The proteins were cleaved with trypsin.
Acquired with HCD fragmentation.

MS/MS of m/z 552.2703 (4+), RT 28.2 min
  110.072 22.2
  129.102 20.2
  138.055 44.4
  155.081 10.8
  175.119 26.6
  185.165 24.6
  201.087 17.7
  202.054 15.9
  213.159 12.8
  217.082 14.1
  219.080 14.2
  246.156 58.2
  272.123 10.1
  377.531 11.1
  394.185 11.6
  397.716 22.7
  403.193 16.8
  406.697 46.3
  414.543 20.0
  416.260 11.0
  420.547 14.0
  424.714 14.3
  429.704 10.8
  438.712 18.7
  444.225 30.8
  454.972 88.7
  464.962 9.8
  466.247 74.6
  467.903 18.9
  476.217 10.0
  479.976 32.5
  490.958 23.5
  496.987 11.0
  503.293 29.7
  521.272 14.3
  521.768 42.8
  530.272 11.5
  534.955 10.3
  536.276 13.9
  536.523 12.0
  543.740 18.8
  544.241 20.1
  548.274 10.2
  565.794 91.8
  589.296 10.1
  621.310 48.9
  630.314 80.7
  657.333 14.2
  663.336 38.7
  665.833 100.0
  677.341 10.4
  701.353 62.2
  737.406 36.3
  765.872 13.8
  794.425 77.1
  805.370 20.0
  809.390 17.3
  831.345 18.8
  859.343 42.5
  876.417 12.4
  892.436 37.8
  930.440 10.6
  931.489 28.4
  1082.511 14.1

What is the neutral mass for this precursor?
Evaluating 4 × (m/z − 1.00728) gives 2205.052 Da.

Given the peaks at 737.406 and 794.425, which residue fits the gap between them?
The separation is 57.019, consistent with glycine (G) at residue mass 57.021.

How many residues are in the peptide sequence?
Number of residues: 21.

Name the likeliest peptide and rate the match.
#1 AM(+15.99)KELSEAAEAQHGPHSAVAR: 99%

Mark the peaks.
175.12 y1 | 246.16 y2 | 416.26 y4 | 503.29 y5 | 737.41 y7 | 794.43 y8 | 397.72 y8++ | 931.49 y9 | 466.25 y9++ | 530.27 y10++ | 565.79 y11++ | 377.53 y11+++ | 630.31 y12++ | 420.55 y12+++ | 665.83 y13++ | 444.23 y13+++ | 701.35 y14++ | 467.90 y14+++ | 765.87 y15++ | 809.39 y16++ | 663.34 y19+++ | 219.08 b2 | 476.22 b4 | 589.30 b5 | 805.37 b7 | 403.19 b7++ | 876.42 b8 | 438.71 b8++ | 521.27 y10-H2O++ | 521.77 y10-NH3++ | 621.31 y12-H2O++ | 155.08 b2-CH4SO | 394.19 b7-H2O++ | 429.70 b8-H2O++ | 536.28 p-CH4SO++++ | 201.09 EA internal | 217.08 SE internal | 272.12 EAA internal | 110.07 imm(H) | 536.52 p-CH4SO++++ isotope

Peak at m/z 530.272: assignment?
The ion y10++ accounts for m/z 530.272: the last 10 residues (QHGPHSAVAR), charge 2+.